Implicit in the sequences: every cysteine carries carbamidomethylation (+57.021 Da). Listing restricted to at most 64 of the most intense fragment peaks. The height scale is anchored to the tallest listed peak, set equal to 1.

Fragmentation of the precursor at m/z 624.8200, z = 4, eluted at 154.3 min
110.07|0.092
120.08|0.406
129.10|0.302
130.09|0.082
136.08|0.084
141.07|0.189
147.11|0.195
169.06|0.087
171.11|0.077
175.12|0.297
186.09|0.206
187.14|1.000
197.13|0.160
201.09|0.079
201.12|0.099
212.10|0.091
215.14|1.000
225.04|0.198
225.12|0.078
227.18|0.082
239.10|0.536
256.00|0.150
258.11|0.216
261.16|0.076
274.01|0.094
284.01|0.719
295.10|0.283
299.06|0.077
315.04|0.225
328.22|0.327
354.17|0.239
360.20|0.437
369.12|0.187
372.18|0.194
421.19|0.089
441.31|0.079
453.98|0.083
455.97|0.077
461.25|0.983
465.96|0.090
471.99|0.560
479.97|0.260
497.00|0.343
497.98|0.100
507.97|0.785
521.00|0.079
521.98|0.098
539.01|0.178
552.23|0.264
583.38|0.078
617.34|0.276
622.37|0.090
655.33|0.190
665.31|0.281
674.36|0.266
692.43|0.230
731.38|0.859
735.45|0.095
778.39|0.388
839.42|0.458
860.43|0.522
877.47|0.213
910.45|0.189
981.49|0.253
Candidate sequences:
#1 TLLLAAAEGAAGGSGGGPGGAEGGGVTGGAR (prob. 90%)
Calculated monoisotopic mass: 2495.2364 Da | Precursor mass error: +5.8 ppm | Taxon: Homo sapiens | Measured neutral mass: 2495.251 Da
Peak identities: y1 (175.12), int AGG (186.09), a2 (187.14), b2-H2O (197.13), int GGP (212.10), b2 (215.14), int AEG (258.11), b3 (328.22), y4 (360.20), b4 (441.31), y5 (461.25), b6 (583.38), y7 (617.34), y8 (674.36), y9 (731.38), y10 (860.43)

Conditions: Derived from Homo sapiens. Experimental condition: strain: HEK293T; material: cells; method: Q Exactive, data-dependent MS/MS. Proteolytic enzyme: trypsin. Peptides were fragmented with HCD.